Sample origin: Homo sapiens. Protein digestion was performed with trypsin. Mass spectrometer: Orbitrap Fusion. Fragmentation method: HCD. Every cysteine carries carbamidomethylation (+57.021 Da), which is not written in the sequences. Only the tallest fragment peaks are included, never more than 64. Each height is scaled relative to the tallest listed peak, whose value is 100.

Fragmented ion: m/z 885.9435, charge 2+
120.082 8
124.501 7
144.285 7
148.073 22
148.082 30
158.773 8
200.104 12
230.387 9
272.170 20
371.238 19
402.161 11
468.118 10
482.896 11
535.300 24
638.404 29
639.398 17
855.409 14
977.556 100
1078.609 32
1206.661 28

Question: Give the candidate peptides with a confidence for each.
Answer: AQDSYQTPQNPGIVPR
How sure: almost certain, 99%

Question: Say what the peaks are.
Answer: 272.170 [y2]; 371.238 [y3]; 638.404 [y6]; 977.556 [y9]; 1078.609 [y10]; 1206.661 [y11]; 200.104 [b2]; 402.161 [b4]

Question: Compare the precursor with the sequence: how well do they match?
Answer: The calculated m/z comes out at 885.9421, for an error of +1.6 ppm.

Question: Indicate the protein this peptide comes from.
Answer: Serine/threonine-protein kinase SMG1 (SMG1, Q96Q15), residues 2233 to 2248.